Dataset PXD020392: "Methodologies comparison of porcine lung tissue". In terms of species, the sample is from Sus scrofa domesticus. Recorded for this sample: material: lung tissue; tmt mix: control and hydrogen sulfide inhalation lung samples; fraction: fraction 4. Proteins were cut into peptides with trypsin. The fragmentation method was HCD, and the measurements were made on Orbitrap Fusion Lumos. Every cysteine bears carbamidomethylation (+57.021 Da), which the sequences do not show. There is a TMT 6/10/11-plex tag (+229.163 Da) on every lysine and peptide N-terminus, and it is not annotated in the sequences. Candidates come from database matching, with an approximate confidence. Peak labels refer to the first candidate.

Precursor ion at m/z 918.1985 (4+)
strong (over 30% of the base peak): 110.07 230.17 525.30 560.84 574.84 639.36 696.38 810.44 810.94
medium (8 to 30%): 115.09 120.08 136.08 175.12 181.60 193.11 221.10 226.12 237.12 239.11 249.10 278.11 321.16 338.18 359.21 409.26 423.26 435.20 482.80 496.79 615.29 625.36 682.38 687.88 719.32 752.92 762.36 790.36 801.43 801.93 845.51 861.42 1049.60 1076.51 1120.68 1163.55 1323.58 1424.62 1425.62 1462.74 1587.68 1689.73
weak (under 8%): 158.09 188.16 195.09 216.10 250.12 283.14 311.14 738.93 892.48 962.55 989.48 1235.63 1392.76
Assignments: 810.94 b10++ iso1 | 810.44 b10++ | 696.38 b8++ | 110.07 immonium H | 525.30 b5++ | 639.36 b7++ | 230.17 intact tag | 574.84 b6++ | 175.12 y1 | 496.79 b4++ | 221.10 HT-H2O internal | 423.26 b3++ | 762.36 y5 | 136.08 immonium Y | 1163.55 y9 | 1587.68 y12 | 226.12 PQ internal | 752.92 b9++ | 239.11 HT internal | 1323.58 y10 | 435.20 y3-NH3 | 1425.62 y11 iso1 | 801.93 b10-NH3++ | 1424.62 y11 | 338.18 y2 | 861.42 y6 | 1049.60 b5 | 615.29 y4 | 359.21 b1 | 120.08 immonium F | 321.16 y2-NH3 | 278.11 YN internal | 801.43 b10-H2O++ | 1076.51 y8 | 845.51 b3 | 250.12 YN-CO internal | 989.48 y7 | 311.14 FY internal | 216.10 SQ internal | 158.09 y1-NH3 | 283.14 FY-CO internal
First choice: EKEFGVENLDPQHTYTCSSQVFYNYR, probability 99%
Formula: C158[13C]8H243N39[15N]2O51S
Monoisotopic mass: 3668.7611 Da
Precursor error: +1.0 ppm
Intensity explained: 78%
Cleavages seen: 20 of 25
Protein's organism: Sus scrofa
Residues whose order the peaks leave open: K2-E3, P11-T14, Y23-N24